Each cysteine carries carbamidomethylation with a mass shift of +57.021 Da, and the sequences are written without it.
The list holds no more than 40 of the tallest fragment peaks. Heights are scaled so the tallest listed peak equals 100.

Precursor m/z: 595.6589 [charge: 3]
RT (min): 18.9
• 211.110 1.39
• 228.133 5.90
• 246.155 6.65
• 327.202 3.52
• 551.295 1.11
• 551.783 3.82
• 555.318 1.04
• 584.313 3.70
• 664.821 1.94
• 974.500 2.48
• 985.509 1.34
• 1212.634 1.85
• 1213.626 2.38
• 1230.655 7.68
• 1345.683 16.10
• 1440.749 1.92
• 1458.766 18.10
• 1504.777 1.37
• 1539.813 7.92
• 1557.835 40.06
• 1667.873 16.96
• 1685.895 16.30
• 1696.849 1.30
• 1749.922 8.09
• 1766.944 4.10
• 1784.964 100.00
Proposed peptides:
1. VQVLDKQGATIRDDAR | 0.99
Theoretical neutral mass: 1783.9541 Da; Error: +0.5 ppm; Intensity explained: 92%; From protein: TonB-dependent outer membrane receptor ChvT (chvT, A0A0H3CCA6); Precursor neutral mass: 1783.955 Da
Annotated peaks:
- 1784.96: precursor
- 1557.84: y14
- 1458.77: y13
- 1667.87: y15-H2O
- 1685.90: y15
- 1345.68: y12
- 1539.81: b14
- 1230.66: y11
- 246.16: y2
- 228.13: b2
- 551.78: y10^2
- 327.20: b3
- 974.50: y9
- 1213.63: y11-NH3
- 1440.75: y13-H2O
- 1212.63: y11-H2O
- 211.11: b2-NH3
- 555.32: b5

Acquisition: organism=Caulobacter vibrioides NA1000. The sample: strain: NA1000; medium: PYE. For digestion, trypsin was used. Instrument: timsTOF Pro.